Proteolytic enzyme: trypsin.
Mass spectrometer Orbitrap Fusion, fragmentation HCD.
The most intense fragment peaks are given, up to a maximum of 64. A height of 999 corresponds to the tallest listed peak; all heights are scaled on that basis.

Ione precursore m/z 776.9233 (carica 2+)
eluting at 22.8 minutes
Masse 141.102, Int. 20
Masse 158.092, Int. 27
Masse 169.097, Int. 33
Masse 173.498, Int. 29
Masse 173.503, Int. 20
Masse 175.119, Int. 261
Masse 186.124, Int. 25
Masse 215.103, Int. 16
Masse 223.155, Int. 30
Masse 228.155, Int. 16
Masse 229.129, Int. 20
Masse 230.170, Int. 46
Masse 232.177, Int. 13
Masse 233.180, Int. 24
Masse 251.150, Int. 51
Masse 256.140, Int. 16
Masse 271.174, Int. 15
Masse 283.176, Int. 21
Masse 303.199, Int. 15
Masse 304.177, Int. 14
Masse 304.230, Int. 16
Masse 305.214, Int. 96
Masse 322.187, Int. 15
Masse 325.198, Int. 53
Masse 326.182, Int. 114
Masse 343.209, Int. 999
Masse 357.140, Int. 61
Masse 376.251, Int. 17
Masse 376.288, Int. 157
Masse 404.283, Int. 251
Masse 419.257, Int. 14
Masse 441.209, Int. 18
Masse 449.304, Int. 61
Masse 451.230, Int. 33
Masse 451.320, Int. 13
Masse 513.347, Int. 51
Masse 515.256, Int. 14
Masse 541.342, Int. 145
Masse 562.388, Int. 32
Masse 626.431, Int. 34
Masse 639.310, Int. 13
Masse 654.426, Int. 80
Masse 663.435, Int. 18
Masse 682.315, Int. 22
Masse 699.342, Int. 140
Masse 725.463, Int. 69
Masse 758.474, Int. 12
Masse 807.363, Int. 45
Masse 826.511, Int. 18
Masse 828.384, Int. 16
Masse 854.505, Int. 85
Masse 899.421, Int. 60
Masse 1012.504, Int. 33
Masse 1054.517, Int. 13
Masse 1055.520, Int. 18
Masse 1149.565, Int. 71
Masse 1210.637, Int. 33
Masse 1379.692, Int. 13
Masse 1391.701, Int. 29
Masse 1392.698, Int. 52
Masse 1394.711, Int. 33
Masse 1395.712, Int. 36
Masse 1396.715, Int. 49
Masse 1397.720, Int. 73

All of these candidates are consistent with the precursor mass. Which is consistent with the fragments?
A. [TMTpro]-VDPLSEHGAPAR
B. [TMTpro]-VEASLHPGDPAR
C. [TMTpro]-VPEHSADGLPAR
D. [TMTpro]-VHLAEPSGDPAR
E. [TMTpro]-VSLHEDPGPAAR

Option D: [TMTpro]-VHLAEPSGDPAR. b and y ions with a match: 5 for A, 6 for B, 5 for C, 14 for D and 3 for E.

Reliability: firm
Peak annotations: y(1) (175.119), y(3) (343.209), y(5) (515.256), y(7) (699.342), y(8) (828.384), y(9) (899.421), y(10) (1012.504), y(11) (1149.565), b(1) (404.283), b(2) (541.342), b(3) (654.426), b(4) (725.463), b(5) (854.505), b(9) (1210.637), y(1)-NH3 (158.092), y(2)-NH3 (229.129), y(3)-H2O (325.198), y(3)-NH3 (326.182), y(4)-NH3 (441.209), y(7)-NH3 (682.315), a(1) (376.288), a(2) (513.347), a(3) (626.431), a(5) (826.511), internal-PA-CO (141.102), internal-PA (169.097), internal-HL-CO (223.155), internal-HL (251.150), internal-HLA (322.187), internal-PSGD (357.140), internal-HLAE (451.230), intact tag (305.214)